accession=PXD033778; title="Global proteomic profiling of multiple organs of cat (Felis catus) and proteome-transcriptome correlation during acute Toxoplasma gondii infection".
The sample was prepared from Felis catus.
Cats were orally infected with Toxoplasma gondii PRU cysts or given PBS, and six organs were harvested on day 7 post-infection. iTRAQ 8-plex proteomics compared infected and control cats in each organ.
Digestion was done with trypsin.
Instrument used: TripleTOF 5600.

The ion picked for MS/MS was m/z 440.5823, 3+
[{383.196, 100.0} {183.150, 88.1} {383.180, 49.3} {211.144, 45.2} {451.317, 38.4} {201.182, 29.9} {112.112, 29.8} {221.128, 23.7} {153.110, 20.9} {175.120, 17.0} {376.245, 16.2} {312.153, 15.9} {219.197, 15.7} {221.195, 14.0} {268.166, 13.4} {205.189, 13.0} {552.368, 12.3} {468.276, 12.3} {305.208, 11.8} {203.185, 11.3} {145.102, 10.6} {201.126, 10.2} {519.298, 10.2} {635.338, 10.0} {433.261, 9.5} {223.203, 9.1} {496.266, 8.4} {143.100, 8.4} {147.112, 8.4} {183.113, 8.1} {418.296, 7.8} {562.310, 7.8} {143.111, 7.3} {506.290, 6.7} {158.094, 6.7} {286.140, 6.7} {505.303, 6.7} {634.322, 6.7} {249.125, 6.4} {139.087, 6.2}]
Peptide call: [iTRAQ8plex]-QELLEEVR
How sure: 0.50
Alternatives: anything else (0.50)
Neutral mass: 1318.725 Da
Interpreted peaks: y(1)-NH3 (158.094) | y(1) (175.120) | b(2) (562.310)